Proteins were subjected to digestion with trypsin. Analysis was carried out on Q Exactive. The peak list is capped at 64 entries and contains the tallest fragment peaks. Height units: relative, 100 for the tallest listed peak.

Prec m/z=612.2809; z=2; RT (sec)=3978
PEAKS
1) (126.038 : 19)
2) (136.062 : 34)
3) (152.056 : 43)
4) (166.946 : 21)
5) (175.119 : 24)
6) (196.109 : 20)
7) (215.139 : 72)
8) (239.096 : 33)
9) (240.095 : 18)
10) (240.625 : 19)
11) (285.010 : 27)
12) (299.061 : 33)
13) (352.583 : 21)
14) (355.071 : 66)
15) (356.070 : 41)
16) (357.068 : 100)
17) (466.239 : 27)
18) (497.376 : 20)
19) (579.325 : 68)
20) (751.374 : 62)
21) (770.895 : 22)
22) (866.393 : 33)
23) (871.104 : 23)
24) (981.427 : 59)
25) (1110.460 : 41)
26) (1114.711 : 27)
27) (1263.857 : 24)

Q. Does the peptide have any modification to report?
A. Nope.

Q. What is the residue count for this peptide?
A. Number of residues: 10.

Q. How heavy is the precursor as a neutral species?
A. 1222.547 Da, obtained as 2 × (m/z − 1.00728).

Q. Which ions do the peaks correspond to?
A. y1 +R 175.119, y3 +YQ 466.239, y4 +L 579.325, y6 +GD 751.374, y7 +D 866.393, y8 +D 981.427, y9 +E 1110.460, a2 215.139

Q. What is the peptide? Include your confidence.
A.
1. IEDDGDLYQR, probability 99%